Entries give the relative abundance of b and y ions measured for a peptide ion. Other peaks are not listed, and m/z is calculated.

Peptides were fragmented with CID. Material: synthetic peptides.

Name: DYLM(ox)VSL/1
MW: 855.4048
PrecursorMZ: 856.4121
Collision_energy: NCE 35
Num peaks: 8
279.098 1 b2
392.182 4 b3
465.238 5 y4
539.217 32 b4
578.322 7 y5
638.285 100 b5
725.317 61 b6
741.385 1 y6

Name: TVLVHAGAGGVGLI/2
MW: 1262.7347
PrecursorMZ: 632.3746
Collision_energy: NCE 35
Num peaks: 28
201.123 3 b2
245.186 3 y2
302.207 7 y3
314.207 5 b3
401.276 3 y4
413.276 5 b4
432.240 1 b10 2+
458.297 2 y5
481.775 2 b11 2+
510.285 21 b12 2+
515.319 7 y6
532.317 34 y12 2+
550.335 7 b5
566.827 100 b13 2+
586.356 3 y7
621.372 3 b6
643.377 2 y8
678.393 4 b7
714.414 5 y9
749.430 12 b8
806.452 6 b9
851.473 15 y10
863.473 6 b10
950.542 9 y11
962.542 38 b11
1019.563 20 b12
1063.626 19 y12
1132.647 6 b13

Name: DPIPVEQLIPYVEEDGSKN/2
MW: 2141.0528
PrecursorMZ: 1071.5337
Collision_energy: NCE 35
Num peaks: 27
326.171 3 b3
405.209 2 y4
520.236 1 y5
522.292 2 b5
569.257 2 y10 2+
649.279 2 y6
651.335 2 b6
682.341 4 y12 2+
778.321 9 y7
779.393 6 b7
877.390 5 y8
892.477 16 b8
908.952 58 y16 2+
965.494 11 y17 2+
1005.562 61 b9
1040.453 3 y9
1102.614 1 b10
1137.506 100 y10
1250.590 20 y11
1265.678 2 b11
1363.674 6 y12
1364.746 9 b12
1491.733 4 y13
1493.789 2 b13
1620.775 3 y14
1622.831 2 b14
1816.896 11 y16

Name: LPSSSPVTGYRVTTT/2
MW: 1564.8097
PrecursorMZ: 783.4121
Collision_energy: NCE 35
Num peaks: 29
298.176 2 b3
385.208 3 b4
399.211 1 y7 2+
472.240 11 b5
547.796 5 y10 2+
569.293 2 b6
573.301 5 b11 2+
577.330 17 y5
591.312 4 y11 2+
622.835 3 b12 2+
634.828 2 y12 2+
668.361 17 b7
673.359 16 b13 2+
678.344 4 y13 2+
723.883 15 b14 2+
726.870 58 y14 2+
740.394 8 y6
769.409 6 b8
797.415 22 y7
898.463 42 y8
989.494 7 b10
997.531 6 y9
1094.584 100 y10
1145.595 3 b11
1181.616 20 y11
1244.663 5 b12
1268.648 10 y12
1345.711 3 b13
1355.680 13 y13

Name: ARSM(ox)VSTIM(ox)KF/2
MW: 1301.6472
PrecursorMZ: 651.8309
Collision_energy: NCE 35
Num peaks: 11
294.181 29 y2
441.217 29 y3
505.244 21 b9 2+
538.262 14 y9 2+
561.281 21 b5
569.291 29 b10 2+
616.312 7 y10 2+
742.380 14 y6
749.361 14 b7
862.445 100 b8
1009.481 93 b9

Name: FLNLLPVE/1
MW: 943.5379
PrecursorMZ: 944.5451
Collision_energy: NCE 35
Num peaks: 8
344.182 8 y3
375.203 8 b3
457.266 4 y4
488.287 27 b4
601.371 100 b5
684.393 3 y6
698.424 4 b6
797.492 11 b7

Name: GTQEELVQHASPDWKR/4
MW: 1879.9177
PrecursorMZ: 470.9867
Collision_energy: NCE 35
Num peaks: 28
159.076 6 b2
175.119 2 y1
245.150 51 y3 2+
287.135 1 b3
303.214 3 y2
332.839 1 y8 3+
351.190 1 y5 2+
375.525 3 y9 3+
394.706 1 y6 2+
408.548 21 y10 3+
416.178 3 b4
430.225 3 y7 2+
446.242 13 y11 3+
489.293 20 y3
498.754 6 y8 2+
511.749 1 b9 2+
532.271 47 y13 3+
545.220 1 b5
562.783 5 y9 2+
569.609 92 b15 3+
574.957 100 y14 3+
590.783 4 b11 2+
608.639 2 y15 3+
612.318 3 y10 2+
658.304 2 b6
668.860 2 y11 2+
696.823 4 b13 2+
1180.559 1 b11

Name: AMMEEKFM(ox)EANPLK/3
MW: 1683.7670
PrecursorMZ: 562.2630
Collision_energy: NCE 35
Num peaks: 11
203.085 5 b2
334.125 1 b3
336.190 2 y6 2+
463.168 2 b4
542.330 2 y5
547.289 3 y9 2+
611.810 9 y10 2+
676.332 21 y11 2+
713.296 7 b12 2+
741.852 100 y12 2+
807.372 1 y13 2+

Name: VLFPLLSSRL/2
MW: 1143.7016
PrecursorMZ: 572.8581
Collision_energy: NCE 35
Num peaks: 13
213.160 21 b2
360.228 30 b3
375.235 6 y3
393.248 21 y7 2+
462.267 18 y4
466.782 100 y8 2+
507.311 73 b9 2+
683.449 15 b6
688.435 6 y6
770.481 6 b7
785.488 88 y7
932.556 24 y8
1013.614 9 b9

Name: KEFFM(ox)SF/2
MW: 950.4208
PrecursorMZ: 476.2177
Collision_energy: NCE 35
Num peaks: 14
166.086 31 y1
253.118 74 y2
258.145 6 b2
276.644 2 b4 2+
350.162 7 b5 2+
393.678 11 b6 2+
400.154 24 y3
405.213 35 b3
547.222 23 y4
552.282 28 b4
694.291 18 y5
699.317 100 b5
786.349 58 b6
823.333 1 y6

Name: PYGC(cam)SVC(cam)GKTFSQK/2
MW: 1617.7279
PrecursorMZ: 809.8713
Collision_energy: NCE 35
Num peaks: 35
261.123 9 b2
275.171 4 y2
318.145 14 b3
362.203 31 y3
398.222 1 y7 2+
478.175 23 b4
505.215 1 b9 2+
509.272 27 y4
527.771 2 y9 2+
555.739 10 b10 2+
565.208 8 b5
571.287 7 y10 2+
610.320 53 y5
629.273 7 b11 2+
651.302 14 y11 2+
664.276 23 b6
672.789 4 b12 2+
679.813 98 y12 2+
736.818 35 b13 2+
738.414 14 y6
761.345 49 y13 2+
795.436 59 y7
824.307 9 b7
881.328 2 b8
955.467 100 y8
1009.423 38 b9
1054.535 27 y9
1110.471 17 b10
1141.567 45 y10
1257.539 40 b11
1301.598 8 y11
1344.571 20 b12
1358.619 37 y12
1472.630 11 b13
1521.682 3 y13